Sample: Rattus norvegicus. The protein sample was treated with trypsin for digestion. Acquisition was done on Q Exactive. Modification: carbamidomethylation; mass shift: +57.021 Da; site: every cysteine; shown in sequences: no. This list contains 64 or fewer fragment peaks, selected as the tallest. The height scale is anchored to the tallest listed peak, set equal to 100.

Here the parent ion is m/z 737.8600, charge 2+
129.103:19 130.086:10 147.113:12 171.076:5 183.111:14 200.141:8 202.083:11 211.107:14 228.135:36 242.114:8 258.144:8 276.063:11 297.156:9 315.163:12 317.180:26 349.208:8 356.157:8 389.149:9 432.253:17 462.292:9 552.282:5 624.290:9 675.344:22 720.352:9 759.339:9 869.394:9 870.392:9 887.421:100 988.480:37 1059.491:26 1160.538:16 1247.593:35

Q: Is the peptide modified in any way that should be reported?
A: No, nothing to report.

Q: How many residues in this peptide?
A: The peptide is 13 residues long.

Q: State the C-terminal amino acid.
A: It is lysine (K).

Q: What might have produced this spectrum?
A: INSTATPDQDREK (secure, 99%)

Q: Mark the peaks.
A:
mz,ion
887.421,y7
988.480,y8
228.135,b2
1247.593,y11
1059.491,y9
675.344,y5
129.103,y1-H2O
432.253,y3
1160.538,y10
211.107,b2-NH3
147.113,y1
315.163,b3
202.083,int(NS)
130.086,y1-NH3
870.392,y7-NH3
624.290,y11^2
297.156,b3-H2O
869.394,y7-H2O
258.144,y2-H2O
200.141,a2

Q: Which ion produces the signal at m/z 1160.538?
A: At m/z 1160.538 the ion is y10, which denotes the last 10 residues (TATPDQDREK), charge 1+.

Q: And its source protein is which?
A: STE20-like serine/threonine-protein kinase (Slk, O08815), residues 1060 to 1072.

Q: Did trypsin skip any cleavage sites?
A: 1 found, after R11.